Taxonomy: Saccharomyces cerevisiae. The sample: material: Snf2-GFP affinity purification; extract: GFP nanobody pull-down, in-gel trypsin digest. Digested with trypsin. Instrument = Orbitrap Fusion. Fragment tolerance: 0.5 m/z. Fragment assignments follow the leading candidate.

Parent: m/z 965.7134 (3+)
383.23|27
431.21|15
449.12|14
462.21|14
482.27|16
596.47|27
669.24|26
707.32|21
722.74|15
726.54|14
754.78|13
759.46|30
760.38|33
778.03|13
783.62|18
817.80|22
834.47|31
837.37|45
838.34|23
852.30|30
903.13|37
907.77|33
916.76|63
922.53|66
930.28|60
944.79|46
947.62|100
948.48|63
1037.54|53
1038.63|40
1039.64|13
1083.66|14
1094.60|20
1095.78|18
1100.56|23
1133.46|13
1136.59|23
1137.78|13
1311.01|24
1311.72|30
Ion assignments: y3 +AHR at 383.23, y4 +V at 482.27, y5 +N at 596.47, y6 +Y at 759.46, y7 +Y at 922.53, y8 +D at 1037.54, y9 +V at 1136.59, y11++ +SN at 669.24, y12++ +N at 726.54, y22+++ at 916.76, b11++ at 722.74, b15++ at 930.28, b22+++ at 907.77, y8 isotope at 1038.63, y9 isotope at 1137.78
Best candidate: M[Oxidation]KDEE[Carbamidomethyl]YDDDDDNSNVDYYNVAHR (confidence 20%); or M[Oxidation]KDE[Carbamidomethyl]EYDDDDDNSNVDYYNVAHR (confidence 20%); or M[Oxidation]KD[Carbamidomethyl]EEYDDDDDNSNVDYYNVAHR (confidence 10%); or M[Oxidation]K[Carbamidomethyl]DEEYDDDDDNSNVDYYNVAHR (confidence 5%); or something unlisted (confidence 45%)
The site of the modification is ambiguous.
Precursor neutral mass: 2894.118 Da